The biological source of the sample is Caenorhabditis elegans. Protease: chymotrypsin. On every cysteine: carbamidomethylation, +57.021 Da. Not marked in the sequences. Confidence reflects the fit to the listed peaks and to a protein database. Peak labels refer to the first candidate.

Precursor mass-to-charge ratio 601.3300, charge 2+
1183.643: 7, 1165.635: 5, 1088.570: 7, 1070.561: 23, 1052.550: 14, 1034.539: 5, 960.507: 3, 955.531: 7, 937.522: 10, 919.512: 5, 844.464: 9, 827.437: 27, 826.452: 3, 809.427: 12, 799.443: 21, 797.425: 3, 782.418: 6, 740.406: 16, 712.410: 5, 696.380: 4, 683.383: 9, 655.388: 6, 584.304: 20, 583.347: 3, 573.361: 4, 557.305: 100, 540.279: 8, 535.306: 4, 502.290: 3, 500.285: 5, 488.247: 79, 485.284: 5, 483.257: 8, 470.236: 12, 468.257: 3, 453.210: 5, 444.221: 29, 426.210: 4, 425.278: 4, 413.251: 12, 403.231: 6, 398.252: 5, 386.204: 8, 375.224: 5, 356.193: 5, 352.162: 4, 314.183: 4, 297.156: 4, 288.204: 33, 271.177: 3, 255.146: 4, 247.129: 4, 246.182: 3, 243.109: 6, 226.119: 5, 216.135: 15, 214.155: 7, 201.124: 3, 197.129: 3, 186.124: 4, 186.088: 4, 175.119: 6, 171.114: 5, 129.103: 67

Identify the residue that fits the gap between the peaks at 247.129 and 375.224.
The observed gap, 128.095, agrees with the residue mass of lysine (K), 128.095.

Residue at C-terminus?
L/I, that is, leucine or isoleucine.

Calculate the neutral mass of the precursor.
1200.645 Da; that is (m/z − 1.00728) times 2.

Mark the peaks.
y2 +DL (247.129) | y3 +K (375.224) | y9 (960.507) | b3 +QIR (398.252) | b4 +S (485.284) | b6 +PT (683.383) | b7 +G (740.406) | b8 +S (827.437) | b9 +K (955.531) | b10 +D (1070.561) | b4-NH3 (468.257) | b8-H2O (809.427) | b9-H2O (937.522) | b10-H2O (1052.550) | a2 (214.155) | a6 (655.388) | a7 (712.410) | a8 (799.443)

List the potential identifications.
QIRSPTGSKDL, 0.99